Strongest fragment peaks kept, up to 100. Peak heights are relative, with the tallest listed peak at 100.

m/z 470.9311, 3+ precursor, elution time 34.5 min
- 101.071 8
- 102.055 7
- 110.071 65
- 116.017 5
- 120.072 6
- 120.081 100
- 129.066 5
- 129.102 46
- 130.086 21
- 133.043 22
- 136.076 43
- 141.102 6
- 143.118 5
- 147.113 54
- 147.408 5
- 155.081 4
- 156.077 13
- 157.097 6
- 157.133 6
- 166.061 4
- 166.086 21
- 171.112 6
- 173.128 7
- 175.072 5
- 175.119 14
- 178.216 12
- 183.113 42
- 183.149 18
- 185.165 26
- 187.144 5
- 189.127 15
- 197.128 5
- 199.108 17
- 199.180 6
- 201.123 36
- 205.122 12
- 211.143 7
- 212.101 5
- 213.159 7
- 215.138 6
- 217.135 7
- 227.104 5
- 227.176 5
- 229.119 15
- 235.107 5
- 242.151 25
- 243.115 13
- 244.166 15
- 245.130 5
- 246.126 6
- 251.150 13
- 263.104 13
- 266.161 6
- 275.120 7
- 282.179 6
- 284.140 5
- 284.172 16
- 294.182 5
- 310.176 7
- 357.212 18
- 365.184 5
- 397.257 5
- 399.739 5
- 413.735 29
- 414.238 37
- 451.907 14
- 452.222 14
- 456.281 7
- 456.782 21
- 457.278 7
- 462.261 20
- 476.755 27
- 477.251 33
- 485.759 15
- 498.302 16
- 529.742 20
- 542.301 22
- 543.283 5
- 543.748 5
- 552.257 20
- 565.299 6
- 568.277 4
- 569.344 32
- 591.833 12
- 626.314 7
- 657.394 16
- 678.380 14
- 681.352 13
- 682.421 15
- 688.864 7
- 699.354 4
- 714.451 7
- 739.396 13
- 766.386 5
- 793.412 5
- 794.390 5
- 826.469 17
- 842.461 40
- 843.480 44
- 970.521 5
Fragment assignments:
- 147.113: y1
- 284.172: y2
- 397.257: y3
- 498.302: y4
- 682.421: y6
- 970.521: y8
- 485.759: y8²⁺
- 542.301: y9²⁺
- 591.833: y10²⁺
- 229.119: b2
- 569.344: b5
- 842.461: b7
- 129.102: y1-H2O
- 130.086: y1-NH3
- 266.161: y2-H2O
- 476.755: y8-H2O²⁺
- 477.251: y8-NH3²⁺
- 310.176: b3-H2O
- 102.055: a1
- 201.123: a2
- 101.071: Q immonium
- 110.071: H immonium
- 133.043: C(cam) immonium
Matches:
  EVVLQC(+57.02)IATIHK: firm
PTMs: carbamidomethylation on C6
Chemical formula: C62H107N17O18S
Bond coverage: 10 of 11
Measured neutral mass: 1409.771 Da
Specificity: one end was not made by the enzyme
Residues whose order the peaks leave open: E1-V2

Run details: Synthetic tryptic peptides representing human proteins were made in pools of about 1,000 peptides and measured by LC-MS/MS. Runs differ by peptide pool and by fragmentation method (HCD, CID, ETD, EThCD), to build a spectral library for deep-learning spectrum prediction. Conditions of this sample: run type: standard; material: synthetic tryptic peptide pool. Fragmentation was carried out by HCD, with Orbitrap Fusion ETD as the instrument. These are synthetic peptides, not a digest.